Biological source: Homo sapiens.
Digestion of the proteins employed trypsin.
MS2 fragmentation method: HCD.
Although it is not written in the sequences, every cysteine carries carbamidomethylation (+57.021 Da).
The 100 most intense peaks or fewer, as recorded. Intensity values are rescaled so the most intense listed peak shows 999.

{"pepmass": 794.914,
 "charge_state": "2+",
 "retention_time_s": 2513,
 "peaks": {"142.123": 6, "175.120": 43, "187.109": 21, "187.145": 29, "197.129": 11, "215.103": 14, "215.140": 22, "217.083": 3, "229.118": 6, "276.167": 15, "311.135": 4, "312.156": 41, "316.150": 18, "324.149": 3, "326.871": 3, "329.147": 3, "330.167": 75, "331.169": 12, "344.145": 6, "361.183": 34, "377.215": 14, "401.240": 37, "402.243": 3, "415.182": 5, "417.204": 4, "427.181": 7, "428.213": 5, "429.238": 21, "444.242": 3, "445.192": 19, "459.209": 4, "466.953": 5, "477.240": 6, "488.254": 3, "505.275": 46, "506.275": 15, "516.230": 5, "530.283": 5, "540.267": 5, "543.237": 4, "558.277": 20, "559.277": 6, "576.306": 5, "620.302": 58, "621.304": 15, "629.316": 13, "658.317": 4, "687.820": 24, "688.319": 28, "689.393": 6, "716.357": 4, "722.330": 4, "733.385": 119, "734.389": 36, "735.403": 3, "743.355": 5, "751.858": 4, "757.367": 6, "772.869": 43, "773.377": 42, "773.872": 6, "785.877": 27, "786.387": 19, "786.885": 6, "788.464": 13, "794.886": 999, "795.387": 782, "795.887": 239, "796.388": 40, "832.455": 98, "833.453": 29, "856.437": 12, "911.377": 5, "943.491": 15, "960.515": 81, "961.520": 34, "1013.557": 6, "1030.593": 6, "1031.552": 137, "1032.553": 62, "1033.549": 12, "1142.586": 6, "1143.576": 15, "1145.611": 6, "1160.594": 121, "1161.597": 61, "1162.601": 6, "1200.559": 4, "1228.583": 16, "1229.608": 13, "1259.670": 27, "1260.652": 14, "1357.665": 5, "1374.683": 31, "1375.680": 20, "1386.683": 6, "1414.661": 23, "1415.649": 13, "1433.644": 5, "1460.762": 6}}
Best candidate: LTDVEAQVLN(deam)QTTR
Conf.: almost certain
Chemical formula: C66H113N19O26
Matched intensity: 38%
Bond coverage: 12 of 13
Protein's organism: Homo sapiens
Residues whose order the peaks leave open: L1-T2
Assigned peaks:
  175.120 y1
  187.109 internal DV-28
  187.145 a2
  197.129 b2-18
  215.103 internal DV
  215.140 b2
  217.083 internal TD
  229.118 internal VE
  276.167 y2
  311.135 internal EAQ-18
  312.156 b3-18
  316.150 internal TDV
  329.147 internal EAQ
  330.167 b3
  331.169 b3+i
  344.145 internal DVE
  377.215 y3
  401.240 a4
  402.243 a4+i
  415.182 internal DVEA
  428.213 internal VEAQ
  429.238 b4
  445.192 internal TDVE
  488.254 y4-17
  505.275 y4
  506.275 y4+i
  530.283 a5
  540.267 b5-18
  558.277 b5
  559.277 b5+i
  620.302 y5
  621.304 y5+i
  629.316 b6
  716.357 y6-17
  733.385 y6
  734.389 y6+i
  757.367 b7
  832.455 y7
  833.453 y7+i
  856.437 b8
  943.491 y8-17
  960.515 y8
  961.520 y8+i
  1031.552 y9
  1032.553 y9+i
  1033.549 y9+2i
  1142.586 y10-18
  1143.576 y10-17
  1160.594 y10
  1161.597 y10+i
  1162.601 y10+2i
  1259.670 y11
  1357.665 y12-17
  1374.683 y12
  1375.680 y12+i